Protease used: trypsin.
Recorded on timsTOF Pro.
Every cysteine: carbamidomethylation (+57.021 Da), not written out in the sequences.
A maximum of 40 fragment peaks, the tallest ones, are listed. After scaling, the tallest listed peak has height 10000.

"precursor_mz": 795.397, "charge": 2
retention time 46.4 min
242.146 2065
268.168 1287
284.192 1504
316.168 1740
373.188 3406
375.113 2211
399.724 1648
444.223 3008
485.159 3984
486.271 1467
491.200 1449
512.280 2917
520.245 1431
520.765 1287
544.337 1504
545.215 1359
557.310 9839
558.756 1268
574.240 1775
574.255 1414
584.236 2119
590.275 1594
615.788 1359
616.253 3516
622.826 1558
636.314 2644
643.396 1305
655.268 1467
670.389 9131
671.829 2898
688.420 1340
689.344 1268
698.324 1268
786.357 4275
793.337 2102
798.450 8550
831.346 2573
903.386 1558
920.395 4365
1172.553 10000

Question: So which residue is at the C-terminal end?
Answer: Alanine (A).

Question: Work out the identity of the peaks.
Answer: [(590.275, "y7"), (920.395, "y11"), (242.146, "b2"), (373.188, "b3"), (444.223, "b4"), (557.310, "b5"), (670.389, "b6"), (798.450, "b8"), (1172.553, "b12"), (316.168, "internal-MAL"), (375.113, "internal-SDGD")]

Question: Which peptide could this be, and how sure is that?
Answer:
#1 LQMALLGASDGDVAASA (firm)

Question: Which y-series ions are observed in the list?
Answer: y7 and y11.